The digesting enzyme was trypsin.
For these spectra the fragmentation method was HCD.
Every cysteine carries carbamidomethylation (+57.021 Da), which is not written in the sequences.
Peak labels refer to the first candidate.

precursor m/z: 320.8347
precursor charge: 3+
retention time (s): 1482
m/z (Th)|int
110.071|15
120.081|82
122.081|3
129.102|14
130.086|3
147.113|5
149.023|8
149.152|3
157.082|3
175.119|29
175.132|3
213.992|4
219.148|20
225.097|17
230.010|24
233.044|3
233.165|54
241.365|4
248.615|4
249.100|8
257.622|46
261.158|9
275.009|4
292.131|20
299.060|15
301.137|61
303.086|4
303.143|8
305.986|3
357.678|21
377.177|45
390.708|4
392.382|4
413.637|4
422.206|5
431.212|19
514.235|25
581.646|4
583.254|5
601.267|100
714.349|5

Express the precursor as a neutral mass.
(m/z − 1.00728) × 3 = 959.482 Da.

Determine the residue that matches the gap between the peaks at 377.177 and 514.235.
The separation is 137.058, consistent with histidine (H) at residue mass 137.059.

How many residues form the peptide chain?
8 residues.

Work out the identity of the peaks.
175.119 → y1 +R
377.177 → y3 +SD
514.235 → y4 +H
257.622 → y4++
601.267 → y5 +S
301.137 → y5++
714.349 → y6 +L
357.678 → y6++
431.212 → y7++ +F
248.615 → y4-H2O++
583.254 → y5-H2O
292.131 → y5-H2O++
422.206 → y7-H2O++
219.148 → a2
225.097 → SH internal
233.165 → FL-CO internal
261.158 → FL internal
110.071 → H immonium
120.081 → F immonium

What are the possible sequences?
VFLSHSDR
Chance of being right: 99%

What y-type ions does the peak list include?
y1, y3, y4, y5, y6 and y7.